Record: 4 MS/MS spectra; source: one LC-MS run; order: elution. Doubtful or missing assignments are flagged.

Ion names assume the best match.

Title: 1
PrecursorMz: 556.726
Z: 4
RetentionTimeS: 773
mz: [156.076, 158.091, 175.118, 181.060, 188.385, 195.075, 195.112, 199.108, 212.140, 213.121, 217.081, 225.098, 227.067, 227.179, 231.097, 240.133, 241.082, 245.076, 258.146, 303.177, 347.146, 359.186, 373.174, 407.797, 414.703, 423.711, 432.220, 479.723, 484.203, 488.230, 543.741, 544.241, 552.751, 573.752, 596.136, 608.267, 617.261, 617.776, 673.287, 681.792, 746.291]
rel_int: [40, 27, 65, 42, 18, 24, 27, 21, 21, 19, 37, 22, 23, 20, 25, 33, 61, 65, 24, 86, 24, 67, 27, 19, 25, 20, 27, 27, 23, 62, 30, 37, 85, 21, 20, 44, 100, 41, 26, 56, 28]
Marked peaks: y1-NH3 = 158.09; y1 = 175.12; int(ED-CO) = 217.08; int(ED-H2O) = 227.07; b2-H2O = 240.13; int(ED) = 245.08; b2 = 258.15; y2 = 303.18; y5^2 = 359.19; b3 = 373.17; y6-H2O^2 = 414.70; y6^2 = 423.71; y3 = 432.22; y7-NH3^2 = 479.72; b4-H2O = 484.20; y7^2 = 488.23; y8-H2O^2 = 543.74; y8-NH3^2 = 544.24; y8^2 = 552.75; y9-H2O^2 = 608.27; y9^2 = 617.26; y10-NH3^2 = 673.29; y10^2 = 681.79; b6 = 746.29
Proposed peptide: KEDEDEDEEEEEEREQR with an M+1 precursor
Certainty: 99%
Modifications: none | Monoisotopic mass: 2221.8731 Da | Bond coverage: 12 of 16 | Neutral mass: 2222.875 Da (M+1 peak)

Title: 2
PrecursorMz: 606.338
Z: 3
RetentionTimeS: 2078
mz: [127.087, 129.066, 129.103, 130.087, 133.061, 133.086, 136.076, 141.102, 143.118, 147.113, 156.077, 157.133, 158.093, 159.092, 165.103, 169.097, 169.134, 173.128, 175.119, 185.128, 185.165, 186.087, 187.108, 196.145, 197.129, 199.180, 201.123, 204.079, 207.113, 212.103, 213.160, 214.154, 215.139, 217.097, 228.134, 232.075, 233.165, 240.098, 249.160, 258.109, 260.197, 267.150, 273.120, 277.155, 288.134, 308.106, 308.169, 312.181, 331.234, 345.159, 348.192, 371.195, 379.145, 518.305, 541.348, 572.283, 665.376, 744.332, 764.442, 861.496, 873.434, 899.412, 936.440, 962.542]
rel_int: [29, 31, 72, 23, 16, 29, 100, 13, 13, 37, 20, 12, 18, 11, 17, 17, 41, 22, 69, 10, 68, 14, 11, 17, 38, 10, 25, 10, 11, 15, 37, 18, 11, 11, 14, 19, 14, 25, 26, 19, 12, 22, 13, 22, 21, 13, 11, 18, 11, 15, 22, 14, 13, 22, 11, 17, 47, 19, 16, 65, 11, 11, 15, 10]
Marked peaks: y1-NH3 = 158.09; y1 = 175.12; a2 = 185.17; b2 = 213.16; int(SGQ) = 273.12; int(LEQ) = 371.20; y4 = 518.31; y5 = 665.38; y6 = 764.44; y7 = 861.50; y8 = 962.54
Proposed peptide: VLEQLSGQTPVFSK(+57.02)AR
Certainty: 40%
Neutral mass: 1815.992 Da

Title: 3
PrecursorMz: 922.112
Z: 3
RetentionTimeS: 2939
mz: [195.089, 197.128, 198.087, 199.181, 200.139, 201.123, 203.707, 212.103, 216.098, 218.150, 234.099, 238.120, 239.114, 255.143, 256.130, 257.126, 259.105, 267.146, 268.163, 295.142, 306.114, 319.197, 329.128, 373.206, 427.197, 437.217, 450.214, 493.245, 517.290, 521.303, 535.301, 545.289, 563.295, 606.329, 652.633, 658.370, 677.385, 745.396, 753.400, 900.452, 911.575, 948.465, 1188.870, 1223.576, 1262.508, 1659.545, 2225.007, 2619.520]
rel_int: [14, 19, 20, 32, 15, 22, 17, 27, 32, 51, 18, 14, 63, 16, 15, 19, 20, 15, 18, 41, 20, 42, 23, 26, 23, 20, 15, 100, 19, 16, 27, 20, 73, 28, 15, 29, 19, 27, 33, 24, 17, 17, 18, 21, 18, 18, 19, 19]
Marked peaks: int(TN-H2O) = 198.09; y2-H2O = 200.14; y2-NH3 = 201.12; int(GPG) = 212.10; int(TN) = 216.10; y2 = 218.15; y4-H2O^2 = 238.12; b2 = 239.11; int(TGP) = 256.13; int(ANA) = 257.13; int(NGS) = 259.11; int(FF) = 295.14; int(SM(+15.99)A) = 306.11; y3 = 319.20; b8-H2O^2 = 373.21; int(PGTNG) = 427.20; b5 = 450.21; y4 = 493.25; a6 = 535.30; b6-H2O = 545.29; b6 = 563.30; y5 = 606.33; b7-H2O = 658.37; b8-H2O = 745.40; y6 = 753.40; b13 = 1223.58
Proposed peptide: HTGPGILSM(+15.99)ANAGPGTNGSQFFIC(+71.04)TAK
Certainty: 35%
Neutral mass: 2763.314 Da

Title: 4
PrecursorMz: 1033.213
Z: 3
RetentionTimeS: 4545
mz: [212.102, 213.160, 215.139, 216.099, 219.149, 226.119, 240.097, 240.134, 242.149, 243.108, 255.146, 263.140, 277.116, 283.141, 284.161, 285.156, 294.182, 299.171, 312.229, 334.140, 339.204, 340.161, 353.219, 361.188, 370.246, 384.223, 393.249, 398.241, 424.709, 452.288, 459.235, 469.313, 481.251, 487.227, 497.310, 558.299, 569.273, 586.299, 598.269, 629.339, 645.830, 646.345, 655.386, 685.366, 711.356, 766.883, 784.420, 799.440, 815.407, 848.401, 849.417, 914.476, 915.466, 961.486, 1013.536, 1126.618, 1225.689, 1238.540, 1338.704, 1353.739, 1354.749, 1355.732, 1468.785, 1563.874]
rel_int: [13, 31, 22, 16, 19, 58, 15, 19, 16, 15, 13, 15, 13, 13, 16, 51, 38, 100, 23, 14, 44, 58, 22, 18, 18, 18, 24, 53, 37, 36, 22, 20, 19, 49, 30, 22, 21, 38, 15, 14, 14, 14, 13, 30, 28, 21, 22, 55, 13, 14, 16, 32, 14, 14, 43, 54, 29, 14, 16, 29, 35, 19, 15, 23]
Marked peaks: y2-NH3 = 255.15; int(VIV) = 312.23; int(PIQ) = 339.20; int(QNP) = 340.16; int(AVVN) = 384.22; b7^2 = 424.71; b8^2 = 481.25; b5 = 598.27; y6 = 629.34; b11^2 = 645.83; b6 = 711.36; b13^2 = 766.88; y8 = 799.44; b14^2 = 815.41; b7 = 848.40; y9 = 914.48; b8 = 961.49; y10 = 1013.54; y11 = 1126.62; y12 = 1225.69; y13 = 1353.74; y13 iso1 = 1354.75; y15 = 1563.87
Proposed peptide: HAM(+15.99)EIIHLLTDQNPIQVIVDAVVNSGPR with an M+2 precursor
Certainty: 60%
Other candidates: HAM(+15.99)EIIHLLTDQNPIQ(+0.98)VIVDAVVNSGPR with an M+1 precursor, 30%
Either deamidation, or the instrument picked a heavier isotope.
Neutral mass: 3096.617 Da (M+2 peak)

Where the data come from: Peptides were produced with trypsin as the protease. Fragmentation method: HCD.